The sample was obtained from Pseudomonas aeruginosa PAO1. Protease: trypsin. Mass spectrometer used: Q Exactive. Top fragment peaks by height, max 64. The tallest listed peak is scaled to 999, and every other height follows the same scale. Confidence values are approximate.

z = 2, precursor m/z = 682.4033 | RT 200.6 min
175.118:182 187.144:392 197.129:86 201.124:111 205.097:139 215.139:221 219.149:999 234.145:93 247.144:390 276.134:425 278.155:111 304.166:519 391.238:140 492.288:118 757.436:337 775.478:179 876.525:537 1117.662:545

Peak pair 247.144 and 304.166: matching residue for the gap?
Taking the difference yields 57.022, in agreement with glycine (G), residue mass 57.021.

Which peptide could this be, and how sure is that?
- VFGALTGLLTLMK (very strong, 99%)

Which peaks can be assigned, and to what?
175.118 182 none
187.144 392 internal-LT-CO
197.129 86 internal-LT-H2O
201.124 111 none
205.097 139 internal-FG
215.139 221 internal-LT
219.149 999 a2
234.145 93 none
247.144 390 b2
276.134 425 internal-FGA
278.155 111 y2
304.166 519 b3
391.238 140 y3
492.288 118 y4
757.436 337 none
775.478 179 y7
876.525 537 y8
1117.662 545 y11